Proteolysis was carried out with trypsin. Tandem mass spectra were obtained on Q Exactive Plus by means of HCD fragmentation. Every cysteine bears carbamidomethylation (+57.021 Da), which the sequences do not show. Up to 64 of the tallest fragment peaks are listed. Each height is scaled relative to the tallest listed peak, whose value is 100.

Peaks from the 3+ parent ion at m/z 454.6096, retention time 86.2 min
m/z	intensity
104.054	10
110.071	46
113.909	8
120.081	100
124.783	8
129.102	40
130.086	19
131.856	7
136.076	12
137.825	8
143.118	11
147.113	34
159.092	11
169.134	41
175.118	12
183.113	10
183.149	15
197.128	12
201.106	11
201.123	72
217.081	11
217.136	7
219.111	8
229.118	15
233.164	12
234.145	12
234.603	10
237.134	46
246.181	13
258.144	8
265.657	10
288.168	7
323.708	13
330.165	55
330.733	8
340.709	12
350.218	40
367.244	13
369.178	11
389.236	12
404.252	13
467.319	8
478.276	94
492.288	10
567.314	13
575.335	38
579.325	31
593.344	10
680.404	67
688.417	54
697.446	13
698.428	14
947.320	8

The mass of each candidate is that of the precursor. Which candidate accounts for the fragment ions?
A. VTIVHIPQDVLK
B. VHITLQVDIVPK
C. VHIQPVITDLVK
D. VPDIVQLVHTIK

C, VHIQPVITDLVK. Matched b and y ions by option: 2 for A, 3 for B, 7 for C and 2 for D.

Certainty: 0.99
Peaks accounted for:
b4: 478.28
internal ITD: 330.17
y6: 688.42
imm. H: 110.07
b2: 237.13
b3: 350.22
y1-H2O: 129.10
y1: 147.11
y1-NH3: 130.09
y2: 246.18
b5²⁺: 288.17